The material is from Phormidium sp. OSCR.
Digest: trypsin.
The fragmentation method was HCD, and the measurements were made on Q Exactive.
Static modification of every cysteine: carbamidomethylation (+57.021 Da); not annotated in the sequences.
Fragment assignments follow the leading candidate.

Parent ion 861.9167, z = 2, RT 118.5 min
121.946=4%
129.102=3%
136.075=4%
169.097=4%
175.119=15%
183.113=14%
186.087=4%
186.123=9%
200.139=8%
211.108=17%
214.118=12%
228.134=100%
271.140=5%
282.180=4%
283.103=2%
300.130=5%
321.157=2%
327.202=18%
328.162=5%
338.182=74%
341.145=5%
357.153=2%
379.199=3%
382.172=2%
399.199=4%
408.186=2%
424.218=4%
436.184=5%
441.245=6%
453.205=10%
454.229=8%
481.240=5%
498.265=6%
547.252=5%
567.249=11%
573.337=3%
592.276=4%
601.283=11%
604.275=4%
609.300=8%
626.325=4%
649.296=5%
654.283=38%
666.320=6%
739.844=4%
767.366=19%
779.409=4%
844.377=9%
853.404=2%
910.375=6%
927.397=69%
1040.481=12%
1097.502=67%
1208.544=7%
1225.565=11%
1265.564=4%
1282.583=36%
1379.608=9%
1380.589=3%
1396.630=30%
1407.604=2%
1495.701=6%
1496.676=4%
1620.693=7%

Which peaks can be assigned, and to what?
136.075 [imm Y]; 175.119 [y1]; 186.087 [internal GQ]; 186.123 [internal NV-CO]; 200.139 [a2]; 211.108 [b2-NH3]; 214.118 [internal NV]; 228.134 [b2]; 271.140 [internal VNG]; 300.130 [internal NGQ]; 321.157 [y2-NH3]; 327.202 [b3]; 328.162 [internal NVN]; 338.182 [y2]; 357.153 [internal NGQG]; 399.199 [internal VNGQ]; 424.218 [b4-NH3]; 436.184 [y3-NH3]; 441.245 [b4]; 453.205 [y3]; 481.240 [b5-NH3]; 498.265 [b5]; 567.249 [y4]; 604.275 [y10-H2O^2]; 609.300 [b6-NH3]; 626.325 [b6]; 654.283 [y5]; 666.320 [b7-NH3]; 739.844 [y13-NH3^2]; 767.366 [y6]; 779.409 [b8-NH3]; 853.404 [precursor-NH3^2]; 910.375 [y7-NH3]; 927.397 [y7]; 1040.481 [y8]; 1097.502 [y9]; 1208.544 [y10-NH3]; 1225.565 [y10]; 1265.564 [y11-NH3]; 1282.583 [y11]; 1379.608 [y12-NH3]; 1396.630 [y12]; 1495.701 [y13]

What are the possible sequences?
LNVNGQGICLSNDYR
ID confidence: confident

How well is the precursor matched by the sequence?
The expected m/z is 861.9150, making the error +1.9 ppm.

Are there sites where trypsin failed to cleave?
None.